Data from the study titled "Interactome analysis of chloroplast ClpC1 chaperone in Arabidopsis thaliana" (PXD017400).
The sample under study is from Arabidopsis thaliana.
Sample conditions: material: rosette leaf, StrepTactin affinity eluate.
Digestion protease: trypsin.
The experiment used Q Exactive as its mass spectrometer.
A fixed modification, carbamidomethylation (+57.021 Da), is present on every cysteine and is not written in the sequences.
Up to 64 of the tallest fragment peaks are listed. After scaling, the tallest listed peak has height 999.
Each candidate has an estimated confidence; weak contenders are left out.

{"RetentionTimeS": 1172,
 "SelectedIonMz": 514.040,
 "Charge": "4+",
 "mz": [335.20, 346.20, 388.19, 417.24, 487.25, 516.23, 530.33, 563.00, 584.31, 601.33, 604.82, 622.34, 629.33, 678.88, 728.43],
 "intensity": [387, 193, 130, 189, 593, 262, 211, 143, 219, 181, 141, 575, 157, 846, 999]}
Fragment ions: 417.24 -> y5 | 530.33 -> y6 +L | 728.43 -> y8 +PT | 622.34 -> y13^2 | 678.88 -> y14^2 +L | 487.25 -> b4 | 584.31 -> b5 +P | 388.19 -> int. SGDK
Assignment: TEKQPILSGDKQPTLAAAGK
Posterior probability: 0.90
Calculated mass: 2052.1215 Da; Backbone bonds with an ion: 7 of 19; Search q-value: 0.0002; Measured neutral mass: 2052.131 Da